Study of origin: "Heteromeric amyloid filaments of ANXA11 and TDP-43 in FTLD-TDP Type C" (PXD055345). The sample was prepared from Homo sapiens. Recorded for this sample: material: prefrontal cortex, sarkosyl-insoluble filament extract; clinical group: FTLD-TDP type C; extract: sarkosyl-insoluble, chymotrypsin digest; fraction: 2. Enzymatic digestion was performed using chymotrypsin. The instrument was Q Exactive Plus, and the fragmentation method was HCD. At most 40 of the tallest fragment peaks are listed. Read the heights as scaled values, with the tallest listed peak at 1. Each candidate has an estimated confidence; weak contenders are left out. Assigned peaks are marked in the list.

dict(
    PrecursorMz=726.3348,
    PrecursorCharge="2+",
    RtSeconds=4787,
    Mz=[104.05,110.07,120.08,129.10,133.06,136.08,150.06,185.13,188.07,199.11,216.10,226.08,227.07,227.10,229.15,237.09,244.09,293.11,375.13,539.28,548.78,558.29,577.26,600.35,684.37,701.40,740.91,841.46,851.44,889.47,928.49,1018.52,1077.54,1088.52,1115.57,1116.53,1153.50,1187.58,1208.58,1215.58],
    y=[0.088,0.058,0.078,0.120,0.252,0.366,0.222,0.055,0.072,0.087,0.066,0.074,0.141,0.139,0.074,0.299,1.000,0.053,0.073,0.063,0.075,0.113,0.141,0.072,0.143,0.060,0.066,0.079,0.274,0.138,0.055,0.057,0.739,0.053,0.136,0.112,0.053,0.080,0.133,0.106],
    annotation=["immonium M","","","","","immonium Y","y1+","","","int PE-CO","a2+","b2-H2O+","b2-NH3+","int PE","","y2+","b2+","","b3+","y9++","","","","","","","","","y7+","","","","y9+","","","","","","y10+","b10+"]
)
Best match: DQMPEPRYVVSM - 0.99
Mods: none
Elemental formula: C62H98N16O20S2
Calculated monoisotopic mass: 1450.6585 Da
Error: -2.4 ppm
Source protein: NADH dehydrogenase [ubiquinone] iron-sulfur protein 7, mitochondrial (NDUFS7, O75251)
Observed mass: 1450.655 Da
Residues the ladder does not order: D1-Q2, P4-E5, P6-V10